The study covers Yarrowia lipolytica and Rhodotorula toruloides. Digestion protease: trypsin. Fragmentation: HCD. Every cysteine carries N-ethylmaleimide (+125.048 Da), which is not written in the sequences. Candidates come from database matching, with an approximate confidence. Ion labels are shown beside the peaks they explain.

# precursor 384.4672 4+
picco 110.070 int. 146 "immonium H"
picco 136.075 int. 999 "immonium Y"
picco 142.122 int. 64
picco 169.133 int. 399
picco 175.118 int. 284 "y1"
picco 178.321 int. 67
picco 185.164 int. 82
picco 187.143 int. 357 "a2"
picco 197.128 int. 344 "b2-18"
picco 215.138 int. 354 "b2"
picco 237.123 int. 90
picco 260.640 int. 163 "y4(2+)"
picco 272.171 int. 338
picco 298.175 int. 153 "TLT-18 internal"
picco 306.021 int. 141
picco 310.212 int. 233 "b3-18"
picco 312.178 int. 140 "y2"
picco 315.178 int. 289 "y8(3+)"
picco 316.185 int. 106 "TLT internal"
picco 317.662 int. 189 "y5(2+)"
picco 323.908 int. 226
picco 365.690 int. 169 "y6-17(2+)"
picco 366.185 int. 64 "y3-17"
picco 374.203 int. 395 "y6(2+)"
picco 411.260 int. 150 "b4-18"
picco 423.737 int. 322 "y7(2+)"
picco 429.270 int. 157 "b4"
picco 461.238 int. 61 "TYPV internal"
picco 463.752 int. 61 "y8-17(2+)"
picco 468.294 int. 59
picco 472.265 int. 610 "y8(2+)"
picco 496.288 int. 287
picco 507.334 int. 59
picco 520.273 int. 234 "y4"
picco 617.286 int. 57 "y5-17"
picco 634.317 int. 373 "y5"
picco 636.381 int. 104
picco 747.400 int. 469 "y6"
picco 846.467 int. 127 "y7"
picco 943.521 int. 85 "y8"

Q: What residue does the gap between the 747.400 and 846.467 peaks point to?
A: Between the peaks lies a gap of 99.067, matching valine (V), for which the residue mass is 99.068.

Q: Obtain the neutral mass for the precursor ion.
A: By the relation M = (m/z − 1.00728) × 4, M is 1533.840 Da.

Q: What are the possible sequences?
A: ITLTYPVLNHAHR (0.99)

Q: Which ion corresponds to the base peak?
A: m/z 136.075 corresponds to immonium Y, i.e. the immonium ion of tyrosine.

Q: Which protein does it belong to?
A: 6-phosphogluconolactonase (Rt10032_c27g6834, A0A511KR16, Rhodotorula toruloides), residues 194 to 206; the same sequence is also encoded elsewhere (other genes: 2).